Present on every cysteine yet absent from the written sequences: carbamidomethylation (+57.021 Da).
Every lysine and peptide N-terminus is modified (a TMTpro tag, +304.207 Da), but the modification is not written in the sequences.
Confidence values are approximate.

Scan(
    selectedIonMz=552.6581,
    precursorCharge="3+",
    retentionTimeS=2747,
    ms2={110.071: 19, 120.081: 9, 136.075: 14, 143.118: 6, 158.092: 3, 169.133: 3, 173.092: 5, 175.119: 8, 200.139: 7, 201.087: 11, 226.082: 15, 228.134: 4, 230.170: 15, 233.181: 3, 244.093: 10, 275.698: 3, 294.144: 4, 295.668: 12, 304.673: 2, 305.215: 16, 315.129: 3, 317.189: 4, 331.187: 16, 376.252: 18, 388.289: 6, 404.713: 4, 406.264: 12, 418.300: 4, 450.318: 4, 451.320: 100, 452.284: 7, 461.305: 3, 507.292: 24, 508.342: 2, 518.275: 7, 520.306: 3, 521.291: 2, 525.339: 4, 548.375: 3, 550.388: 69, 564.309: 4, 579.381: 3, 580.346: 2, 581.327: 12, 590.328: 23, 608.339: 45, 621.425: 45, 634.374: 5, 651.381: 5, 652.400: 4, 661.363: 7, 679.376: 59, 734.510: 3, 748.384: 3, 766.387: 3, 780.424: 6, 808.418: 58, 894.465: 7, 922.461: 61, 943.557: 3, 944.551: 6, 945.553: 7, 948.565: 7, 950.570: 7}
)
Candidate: AMTAENLAVK (confidence 0.99)
PTMs: only the fixed ones | Chemical formula: C60[13C]14H128N14[15N]4O21S | Monoisotopic mass: 1654.9573 Da | Mass error: -2.9 ppm | Explained intensity: 72% | Source protein: 3-ketoacyl-CoA thiolase, mitochondrial (ACAA2, P42765) | Specificity: one end was not made by the enzyme
Fragment ions:
| m/z | ion |
|---|---|
| 451.320 | y1 |
| 550.388 | y2 |
| 922.461 | b6 |
| 679.376 | b4 |
| 808.418 | b5 |
| 608.339 | b3 |
| 621.425 | y3 |
| 507.292 | b2 |
| 590.328 | b3-18 |
| 376.252 | b1 |
| 305.215 | cleaved tag |
| 226.082 | internal EN-18 |
| 201.087 | internal AE |
| 244.093 | internal EN |
| 200.139 | internal NL-28 |
| 894.465 | a6 |
| 661.363 | b4-18 |
| 780.424 | a5 |
| 651.381 | a4 |
| 173.092 | internal TA |
| 228.134 | internal NL |
| 734.510 | y4 |
| 315.129 | internal AEN |
| 275.698 | y2(2+) |
| 580.346 | a3 |

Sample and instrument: Organism(s): Homo sapiens. Sample conditions: material: cells. The protease here was trypsin. Dissociation method: HCD.